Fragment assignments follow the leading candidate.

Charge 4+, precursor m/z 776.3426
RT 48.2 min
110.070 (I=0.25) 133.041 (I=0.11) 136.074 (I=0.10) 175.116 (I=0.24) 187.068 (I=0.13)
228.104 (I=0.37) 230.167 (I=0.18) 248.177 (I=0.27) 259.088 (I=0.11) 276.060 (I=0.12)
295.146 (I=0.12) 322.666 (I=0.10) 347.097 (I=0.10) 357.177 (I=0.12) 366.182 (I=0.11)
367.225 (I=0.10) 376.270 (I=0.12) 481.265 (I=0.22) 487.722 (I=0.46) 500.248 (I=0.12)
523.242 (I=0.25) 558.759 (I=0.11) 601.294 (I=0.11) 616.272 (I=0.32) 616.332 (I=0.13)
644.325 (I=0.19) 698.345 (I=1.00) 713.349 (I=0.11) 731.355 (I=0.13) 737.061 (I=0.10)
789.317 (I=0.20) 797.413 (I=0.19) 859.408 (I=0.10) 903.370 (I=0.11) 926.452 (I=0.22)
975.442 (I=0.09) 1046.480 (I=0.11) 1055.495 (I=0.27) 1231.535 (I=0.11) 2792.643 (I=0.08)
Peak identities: 110.070 = Imm-H; 133.041 = Imm-C(cam); 136.074 = Imm-Y; 175.116 = y1; 187.068 = int(DA); 230.167 = cleaved tag; 259.088 = int(EE); 276.060 = int(C[+57.0215]D); 295.146 = y2-NH3; 322.666 = b3^2; 347.097 = int(DAC[+57.0215]); 357.177 = b4-H2O^2; 366.182 = b4^2; 367.225 = b1; 481.265 = b2; 487.722 = b6^2; 500.248 = y4; 523.242 = b7^2; 558.759 = b8^2; 601.294 = y5; 616.272 = b9^2; 616.332 = a3; 644.325 = b3; 698.345 = y6; 713.349 = b4-H2O; 731.355 = b4; 789.317 = b12^2; 797.413 = y7; 859.408 = b5; 903.370 = b14^2; 926.452 = y8; 1055.495 = y9; 1231.535 = b9
Possible sequences:
#1 [+229.1629]-HNYSQDAADAC[+57.0215]DIDEIEEVPTTSHR (99%)
Modified residues: a TMT 6/10/11-plex tag on the N-terminus and carbamidomethylation on C11
Elemental formula: C125[13C]4H197N36[15N]O50S
Calculated monoisotopic mass: 3101.3835 Da
Precursor error: -13.6 ppm
Intensity explained: 85%
Backbone bonds with an ion: 18 of 24
From protein: Neuropilin and tolloid-like protein 1 (Neto1, Q8R4I7)
Protein positions: 480-504
Species: Mus musculus
Precursor neutral mass: 3101.341 Da
Order taken from the database: A10-D12, I13-D14, E15-I16, T22-H24

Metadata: organism=Mus musculus. The digestion used trypsin. Acquired on Orbitrap Exploris 240 with HCD.